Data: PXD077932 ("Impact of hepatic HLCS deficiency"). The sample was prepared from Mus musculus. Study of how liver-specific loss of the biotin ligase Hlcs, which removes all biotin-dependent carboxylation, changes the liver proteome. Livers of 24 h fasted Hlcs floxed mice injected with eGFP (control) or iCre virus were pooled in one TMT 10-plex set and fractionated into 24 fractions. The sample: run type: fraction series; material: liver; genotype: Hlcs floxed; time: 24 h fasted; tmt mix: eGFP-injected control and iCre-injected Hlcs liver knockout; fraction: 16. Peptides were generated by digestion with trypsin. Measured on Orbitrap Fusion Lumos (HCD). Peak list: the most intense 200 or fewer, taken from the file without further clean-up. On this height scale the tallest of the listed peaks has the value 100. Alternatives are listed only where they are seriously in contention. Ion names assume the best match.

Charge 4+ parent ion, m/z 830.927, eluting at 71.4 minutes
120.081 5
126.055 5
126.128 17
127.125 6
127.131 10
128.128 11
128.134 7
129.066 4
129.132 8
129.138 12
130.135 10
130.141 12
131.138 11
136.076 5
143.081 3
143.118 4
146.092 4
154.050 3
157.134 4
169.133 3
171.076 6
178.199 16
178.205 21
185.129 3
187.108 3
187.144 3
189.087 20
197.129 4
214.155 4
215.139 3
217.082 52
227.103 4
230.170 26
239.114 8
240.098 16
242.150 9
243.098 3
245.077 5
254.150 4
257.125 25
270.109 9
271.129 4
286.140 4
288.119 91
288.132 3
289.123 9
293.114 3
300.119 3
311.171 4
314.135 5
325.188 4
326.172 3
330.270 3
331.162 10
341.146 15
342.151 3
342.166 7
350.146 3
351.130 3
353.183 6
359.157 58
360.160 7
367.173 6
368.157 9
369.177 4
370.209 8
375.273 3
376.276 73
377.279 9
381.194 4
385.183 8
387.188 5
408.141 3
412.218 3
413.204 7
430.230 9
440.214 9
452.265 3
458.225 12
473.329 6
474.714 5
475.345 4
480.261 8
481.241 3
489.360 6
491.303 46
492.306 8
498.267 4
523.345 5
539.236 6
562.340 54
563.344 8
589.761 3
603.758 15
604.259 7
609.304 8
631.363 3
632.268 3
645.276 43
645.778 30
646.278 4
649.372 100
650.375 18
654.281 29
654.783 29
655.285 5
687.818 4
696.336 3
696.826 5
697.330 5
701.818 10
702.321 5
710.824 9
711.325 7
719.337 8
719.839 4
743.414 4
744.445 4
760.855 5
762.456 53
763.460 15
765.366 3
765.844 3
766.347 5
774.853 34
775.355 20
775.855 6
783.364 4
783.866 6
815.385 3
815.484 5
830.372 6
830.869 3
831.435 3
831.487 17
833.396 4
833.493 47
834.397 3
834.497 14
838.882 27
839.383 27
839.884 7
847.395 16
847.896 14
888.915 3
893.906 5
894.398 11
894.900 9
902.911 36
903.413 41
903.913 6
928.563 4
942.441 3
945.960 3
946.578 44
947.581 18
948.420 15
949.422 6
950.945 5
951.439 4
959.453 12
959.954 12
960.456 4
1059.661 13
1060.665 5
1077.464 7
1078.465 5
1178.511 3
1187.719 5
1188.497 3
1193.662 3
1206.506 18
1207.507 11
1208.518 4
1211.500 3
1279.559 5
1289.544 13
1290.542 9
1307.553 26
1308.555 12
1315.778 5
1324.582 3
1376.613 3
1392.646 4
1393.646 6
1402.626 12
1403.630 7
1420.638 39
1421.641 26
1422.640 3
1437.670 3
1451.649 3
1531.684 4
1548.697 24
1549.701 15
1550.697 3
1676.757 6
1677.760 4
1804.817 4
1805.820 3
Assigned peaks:
- y1, 376.276
- y2, 491.303
- y3, 562.340
- y4, 649.372
- y4++, 325.188
- y5, 762.456
- y6, 833.493
- y7, 946.578
- y8, 1059.661
- y9, 1187.719
- y10, 1315.778
- b2, 217.082
- b3, 288.119
- b4, 359.157
- b5, 458.225
- y4-H2O, 631.363
- y5-H2O, 744.445
- y6-H2O, 815.484
- y7-H2O, 928.563
- b3-H2O, 270.109
- b4-H2O, 341.146
- b5-H2O, 440.214
- a2, 189.087
- a4, 331.162
- a5, 430.230
- int(AA), 143.081
- int(LA-CO), 157.134
- int(VP-CO), 169.133
- int(LA), 185.129
- int(TI-CO), 187.144
- int(VP), 197.129
- int(IQ-CO), 214.155
- int(TI), 215.139
- int(IQ), 242.150
- int(DE), 245.077
- int(QQ), 257.125
- int(IQQ), 370.209
- int(PPW), 381.194
- int(QQQ), 385.183
- int(LSAD), 387.188
- int(VPPW), 480.261
- int(IQQQ), 498.267
- int(PPWVE), 609.304
- int(PPWVES), 696.336
- intact tag, 230.170
- reporter, 126.128
- reporter, 127.125
- reporter, 127.131
- reporter, 128.128
- reporter, 128.134
- reporter, 129.132
- reporter, 129.138
- reporter, 130.135
- reporter, 130.141
- reporter, 131.138
- b3 iso1, 289.123
- b4-H2O iso1, 342.151
- b4 iso1, 360.160
- y1 iso1, 377.279
- y2 iso1, 492.306
- y3 iso1, 563.344
- y4 iso1, 650.375
- y5 iso1, 763.460
- y6 iso1, 834.497
- y7 iso1, 947.581
- y8 iso1, 1060.665
Peptide candidates: {"SEAAVPPWVESHDEETIQQQILALSADK(tmt)": "very strong"}
Calculated monoisotopic mass: 3319.6775 Da | Share of listed intensity explained: 49% | Bond coverage: 14 of 27 | Protein match: Synapse-associated protein 1 (Syap1, Q9D5V6) | Residues: 134-161 | Protein's organism: Mus musculus